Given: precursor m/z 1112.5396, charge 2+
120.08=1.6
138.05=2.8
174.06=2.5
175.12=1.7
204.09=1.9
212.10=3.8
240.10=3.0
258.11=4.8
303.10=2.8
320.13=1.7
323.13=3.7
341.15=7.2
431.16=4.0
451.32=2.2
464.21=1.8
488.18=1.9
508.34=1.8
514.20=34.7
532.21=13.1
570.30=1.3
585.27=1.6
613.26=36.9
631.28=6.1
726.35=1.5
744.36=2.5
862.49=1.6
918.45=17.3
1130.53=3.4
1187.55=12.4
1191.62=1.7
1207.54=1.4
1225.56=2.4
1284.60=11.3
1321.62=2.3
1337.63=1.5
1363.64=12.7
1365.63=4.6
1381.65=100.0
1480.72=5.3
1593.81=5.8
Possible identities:
  [+42.0106]-MEQTVLVPPGPDSFNFFTR | 0.99
Modified residues: acetylation on the N-terminus
Formula: C102H150N24O30S
Mass error: -1.1 ppm
Intensity explained: 88%
Backbone bonds with an ion: 14 of 18
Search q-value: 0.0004
Order not shown by the fragments: S13-N15, F16-T18
Interpreted peaks: 120.08 (immonium F), 174.06 (b1), 175.12 (y1), 240.10 (int EQ-H2O), 258.11 (int EQ), 303.10 (b2), 431.16 (b3), 464.21 (int PPGPD), 514.20 (b4-H2O), 532.21 (b4), 570.30 (y4), 585.27 (y10-H2O++), 613.26 (b5-H2O), 631.28 (b5), 726.35 (b6-H2O), 744.36 (b6), 918.45 (y7), 1130.53 (y9), 1187.55 (y10), 1191.62 (b11), 1284.60 (y11), 1363.64 (y12-H2O), 1381.65 (y12), 1480.72 (y13), 1593.81 (y14)

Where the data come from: Species: Rattus norvegicus. Sample conditions: material: hippocampus; time: aged (70 weeks old at start); tmt mix: ethanol gavage and water gavage rats; fraction: 1. Digestion enzyme: trypsin. Acquisition was done on Q Exactive HF.